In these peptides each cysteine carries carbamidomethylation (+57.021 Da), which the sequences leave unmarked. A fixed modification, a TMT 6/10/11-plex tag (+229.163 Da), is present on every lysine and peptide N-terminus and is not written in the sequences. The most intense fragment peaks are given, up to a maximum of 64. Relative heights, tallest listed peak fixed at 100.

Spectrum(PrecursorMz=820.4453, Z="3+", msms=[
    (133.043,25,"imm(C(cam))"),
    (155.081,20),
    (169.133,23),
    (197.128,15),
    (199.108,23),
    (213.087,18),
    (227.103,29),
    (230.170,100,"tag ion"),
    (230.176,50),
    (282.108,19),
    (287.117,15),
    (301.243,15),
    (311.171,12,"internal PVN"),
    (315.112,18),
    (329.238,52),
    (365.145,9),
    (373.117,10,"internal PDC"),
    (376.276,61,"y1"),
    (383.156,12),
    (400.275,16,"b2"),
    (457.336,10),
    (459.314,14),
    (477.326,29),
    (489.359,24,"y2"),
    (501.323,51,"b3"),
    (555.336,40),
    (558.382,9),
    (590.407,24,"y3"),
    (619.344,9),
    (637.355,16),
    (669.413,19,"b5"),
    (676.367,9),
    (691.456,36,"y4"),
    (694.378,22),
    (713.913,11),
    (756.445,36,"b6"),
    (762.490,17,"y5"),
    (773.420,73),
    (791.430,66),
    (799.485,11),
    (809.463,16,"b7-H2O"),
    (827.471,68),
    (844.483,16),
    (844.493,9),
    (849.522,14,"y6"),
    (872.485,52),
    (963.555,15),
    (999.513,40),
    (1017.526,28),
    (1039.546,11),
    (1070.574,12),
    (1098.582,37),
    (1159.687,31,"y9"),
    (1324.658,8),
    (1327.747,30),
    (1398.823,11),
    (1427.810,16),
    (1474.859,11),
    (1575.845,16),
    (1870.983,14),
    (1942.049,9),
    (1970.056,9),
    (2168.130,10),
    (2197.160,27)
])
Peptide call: AVTPASAPDCTPVNSATTLK (prob. 0.98)
Precursor error: -0.1 ppm
Explained intensity: 31%
Backbone bonds with an ion: 11 of 19
Measured neutral mass: 2458.314 Da
Stretches of unproven order: A1-V2, P4-A5, A7-T11, P12-N14

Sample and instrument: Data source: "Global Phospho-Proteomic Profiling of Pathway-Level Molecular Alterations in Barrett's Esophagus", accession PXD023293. Sample source (organism): Homo sapiens. Conditions of this sample: material: esophageal biopsy; multiplexed: Barrett's esophagus, paired adjacent normal and non-Barrett's control biopsies. Digestion enzyme: trypsin. Instrument | Q Exactive HF-X. The peak lists were processed by MaxQuant, which moves fragments of known charge to their 1+ m/z.